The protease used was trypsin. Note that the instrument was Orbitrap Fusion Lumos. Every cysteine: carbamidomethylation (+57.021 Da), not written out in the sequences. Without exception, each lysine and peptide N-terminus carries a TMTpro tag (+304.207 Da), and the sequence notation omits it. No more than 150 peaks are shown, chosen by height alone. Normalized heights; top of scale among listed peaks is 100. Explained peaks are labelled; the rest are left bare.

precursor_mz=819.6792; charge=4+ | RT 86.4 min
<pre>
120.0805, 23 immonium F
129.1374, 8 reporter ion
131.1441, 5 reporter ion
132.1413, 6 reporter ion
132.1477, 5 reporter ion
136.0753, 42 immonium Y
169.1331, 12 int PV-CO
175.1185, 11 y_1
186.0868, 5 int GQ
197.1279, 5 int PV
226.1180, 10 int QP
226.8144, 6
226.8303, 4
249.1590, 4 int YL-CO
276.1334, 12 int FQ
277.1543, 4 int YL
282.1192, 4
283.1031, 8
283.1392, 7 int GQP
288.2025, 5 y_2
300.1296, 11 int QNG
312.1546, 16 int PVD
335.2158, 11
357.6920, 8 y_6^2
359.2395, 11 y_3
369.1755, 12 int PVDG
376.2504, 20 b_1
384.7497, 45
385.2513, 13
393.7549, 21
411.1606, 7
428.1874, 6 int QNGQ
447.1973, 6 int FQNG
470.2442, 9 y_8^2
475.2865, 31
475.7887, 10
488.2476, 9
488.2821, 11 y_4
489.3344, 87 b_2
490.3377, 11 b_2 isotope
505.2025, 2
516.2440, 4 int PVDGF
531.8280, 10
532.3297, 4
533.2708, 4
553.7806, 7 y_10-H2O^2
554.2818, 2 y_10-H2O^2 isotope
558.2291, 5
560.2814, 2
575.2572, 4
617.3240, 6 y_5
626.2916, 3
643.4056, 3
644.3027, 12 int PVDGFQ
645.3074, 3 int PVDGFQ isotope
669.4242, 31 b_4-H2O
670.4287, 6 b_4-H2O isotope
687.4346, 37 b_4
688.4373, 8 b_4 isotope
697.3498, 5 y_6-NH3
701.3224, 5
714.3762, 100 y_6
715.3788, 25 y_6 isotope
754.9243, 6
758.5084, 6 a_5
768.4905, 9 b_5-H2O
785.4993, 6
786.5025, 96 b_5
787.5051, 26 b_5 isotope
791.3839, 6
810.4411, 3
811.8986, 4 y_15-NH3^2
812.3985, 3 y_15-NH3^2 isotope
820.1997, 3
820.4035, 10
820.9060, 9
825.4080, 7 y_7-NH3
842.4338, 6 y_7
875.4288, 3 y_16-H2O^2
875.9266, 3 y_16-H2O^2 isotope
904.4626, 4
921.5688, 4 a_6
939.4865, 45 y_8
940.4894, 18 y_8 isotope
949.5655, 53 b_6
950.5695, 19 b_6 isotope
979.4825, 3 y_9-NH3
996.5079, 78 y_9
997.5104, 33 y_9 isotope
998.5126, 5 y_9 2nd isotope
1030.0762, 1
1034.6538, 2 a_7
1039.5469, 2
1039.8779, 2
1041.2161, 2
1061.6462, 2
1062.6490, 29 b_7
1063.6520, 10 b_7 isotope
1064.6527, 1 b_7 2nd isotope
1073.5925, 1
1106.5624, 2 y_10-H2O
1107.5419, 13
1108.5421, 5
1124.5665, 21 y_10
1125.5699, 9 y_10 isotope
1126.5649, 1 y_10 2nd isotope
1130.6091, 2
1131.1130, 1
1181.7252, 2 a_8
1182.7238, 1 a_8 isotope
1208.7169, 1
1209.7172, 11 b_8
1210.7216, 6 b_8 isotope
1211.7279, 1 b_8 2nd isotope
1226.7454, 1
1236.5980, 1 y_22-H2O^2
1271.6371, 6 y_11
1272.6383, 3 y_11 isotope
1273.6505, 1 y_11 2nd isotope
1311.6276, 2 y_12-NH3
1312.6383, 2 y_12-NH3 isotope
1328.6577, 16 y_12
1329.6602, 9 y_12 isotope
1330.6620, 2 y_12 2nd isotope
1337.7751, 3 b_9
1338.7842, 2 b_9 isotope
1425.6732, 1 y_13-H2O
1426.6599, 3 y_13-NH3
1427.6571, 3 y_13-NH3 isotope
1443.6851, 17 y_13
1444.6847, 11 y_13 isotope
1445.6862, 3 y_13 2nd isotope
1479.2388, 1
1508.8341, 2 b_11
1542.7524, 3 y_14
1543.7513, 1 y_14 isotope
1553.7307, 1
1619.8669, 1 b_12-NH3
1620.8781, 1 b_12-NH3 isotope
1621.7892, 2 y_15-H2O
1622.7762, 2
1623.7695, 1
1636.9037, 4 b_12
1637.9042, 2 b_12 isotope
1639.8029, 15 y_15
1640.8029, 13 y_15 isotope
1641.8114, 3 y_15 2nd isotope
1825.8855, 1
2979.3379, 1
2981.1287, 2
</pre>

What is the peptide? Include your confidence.
* AIPTVYLFQNGQPVDGFQGPQPEEAIR	very strong, 99%